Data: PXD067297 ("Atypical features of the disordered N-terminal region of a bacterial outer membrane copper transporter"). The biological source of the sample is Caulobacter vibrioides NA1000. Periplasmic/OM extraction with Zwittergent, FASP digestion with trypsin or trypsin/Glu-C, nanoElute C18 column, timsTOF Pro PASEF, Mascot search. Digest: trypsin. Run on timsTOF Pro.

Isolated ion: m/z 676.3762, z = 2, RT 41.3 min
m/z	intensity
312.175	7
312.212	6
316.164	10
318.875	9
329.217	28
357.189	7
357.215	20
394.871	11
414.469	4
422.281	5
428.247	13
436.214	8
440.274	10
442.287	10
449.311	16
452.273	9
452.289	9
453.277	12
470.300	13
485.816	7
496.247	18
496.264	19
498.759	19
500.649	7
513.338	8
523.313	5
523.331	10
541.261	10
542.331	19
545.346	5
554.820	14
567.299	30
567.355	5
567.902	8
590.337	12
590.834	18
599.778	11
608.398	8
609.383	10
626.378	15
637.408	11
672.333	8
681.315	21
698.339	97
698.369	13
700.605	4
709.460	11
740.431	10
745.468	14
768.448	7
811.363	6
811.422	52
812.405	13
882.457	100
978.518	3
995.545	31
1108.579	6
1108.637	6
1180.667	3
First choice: TAALLALMAPSHR
Probability: 0.99
Formula: C59H102N18O16S | Monoisotopic mass: 1350.7442 Da | Mass error: -4.7 ppm | Matched intensity: 56% | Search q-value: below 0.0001 | Protein: DNA (cytosine-5-)-methyltransferase (CCNA_03741, A0A0H3CFS9) | Protein positions: 239-251 | Precursor neutral mass: 1350.738 Da | Residues the ladder does not order: T1-A2, P10-S11, H12-R13
What each peak is: 882.46: y8, 698.34: y6, 811.42: y7, 995.55: y9, 567.30: y5, 329.22: a4, 681.32: y6-NH3, 357.22: b4, 496.26: y4, 590.83: y11(2+) M+1, 554.82: y10(2+), 470.30: b5, 590.34: y11(2+), 523.33: b6-H2O, 452.29: b5-H2O, 312.18: y2, 1108.64: y10, 978.52: y9-NH3